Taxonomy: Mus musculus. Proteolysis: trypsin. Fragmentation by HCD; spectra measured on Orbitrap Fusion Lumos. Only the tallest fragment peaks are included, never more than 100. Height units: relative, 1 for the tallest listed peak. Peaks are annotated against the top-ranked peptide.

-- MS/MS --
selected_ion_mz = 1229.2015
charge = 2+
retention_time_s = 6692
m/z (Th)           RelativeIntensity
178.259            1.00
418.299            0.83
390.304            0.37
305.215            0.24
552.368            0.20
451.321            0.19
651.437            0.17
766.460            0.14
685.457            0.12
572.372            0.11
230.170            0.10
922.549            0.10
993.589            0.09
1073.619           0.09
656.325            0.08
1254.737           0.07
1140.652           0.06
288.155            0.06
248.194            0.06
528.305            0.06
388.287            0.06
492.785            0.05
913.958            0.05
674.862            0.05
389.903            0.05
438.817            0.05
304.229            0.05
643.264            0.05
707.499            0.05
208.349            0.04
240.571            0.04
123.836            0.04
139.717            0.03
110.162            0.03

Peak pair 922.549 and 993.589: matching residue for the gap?
Gap: 71.040 | Match: alanine (A) | Residue mass: 71.037

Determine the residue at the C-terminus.
The residue is lysine (K).

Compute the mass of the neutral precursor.
With 1.00728 as the proton mass, (m/z − 1.00728) × 2 = 2456.388 Da.

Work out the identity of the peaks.
305.215 (whole tag), 390.304 (a1), 418.299 (b1), 451.321 (y1), 552.368 (y2), 572.372 (b3), 651.437 (y3), 685.457 (b4), 766.460 (y4), 922.549 (y6), 993.589 (y7), 1073.619 (b8), 1140.652 (y8)

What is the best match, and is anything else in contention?
[+304.2071]-LPGISETAMIFAGVDVTK[+304.2071] [0.99]

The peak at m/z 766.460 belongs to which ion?
Peak at m/z 766.460, assigned y4: the last 4 residues (DVTK), charge 1+.

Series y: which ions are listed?
y1, y2, y3, y4, y6, y7 and y8.

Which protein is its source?
Succinate dehydrogenase [ubiquinone] flavoprotein subunit, mitochondrial (Sdha, Q8K2B3), residues 380 to 397.

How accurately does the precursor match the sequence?
Error in ppm: +1.6 (calculated m/z 1229.1996).